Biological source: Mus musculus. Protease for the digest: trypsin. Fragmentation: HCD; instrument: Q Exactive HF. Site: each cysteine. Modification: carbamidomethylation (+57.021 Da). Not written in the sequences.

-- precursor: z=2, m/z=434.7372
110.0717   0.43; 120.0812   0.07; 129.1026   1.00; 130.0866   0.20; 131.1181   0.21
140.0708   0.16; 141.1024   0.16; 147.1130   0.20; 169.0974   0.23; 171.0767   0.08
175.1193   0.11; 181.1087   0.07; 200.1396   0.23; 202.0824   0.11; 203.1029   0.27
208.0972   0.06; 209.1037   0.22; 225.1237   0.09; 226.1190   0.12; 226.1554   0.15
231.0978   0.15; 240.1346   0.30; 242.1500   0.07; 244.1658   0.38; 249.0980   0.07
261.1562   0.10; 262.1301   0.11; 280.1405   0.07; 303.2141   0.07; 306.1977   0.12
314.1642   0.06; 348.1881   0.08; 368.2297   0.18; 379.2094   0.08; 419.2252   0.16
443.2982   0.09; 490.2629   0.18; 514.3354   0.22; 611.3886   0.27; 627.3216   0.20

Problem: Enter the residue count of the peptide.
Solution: Peptide length = 8 residues.

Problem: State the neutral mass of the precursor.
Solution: 867.460 Da, where the mass equals 2 times (m/z − 1.00728).

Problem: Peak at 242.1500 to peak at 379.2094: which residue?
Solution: The two peaks differ by 137.0594; this matches histidine (H), residue mass 137.0589.

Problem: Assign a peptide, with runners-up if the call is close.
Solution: LQHAASNK [high, 99%]

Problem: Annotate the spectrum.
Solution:
y1 +K: 147.1130
y2 +N: 261.1562
y3 +S: 348.1881
y4 +A: 419.2252
y5 +A: 490.2629
y6 +H: 627.3216
y6++: 314.1642
b2 +LQ: 242.1500
b3 +H: 379.2094
y1-H2O: 129.1026
y1-NH3: 130.0866
b2-NH3: 225.1237
int. HAA: 280.1405
imm H: 110.0717

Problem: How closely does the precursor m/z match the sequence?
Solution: Calc. m/z 434.7354, error +4.1 ppm.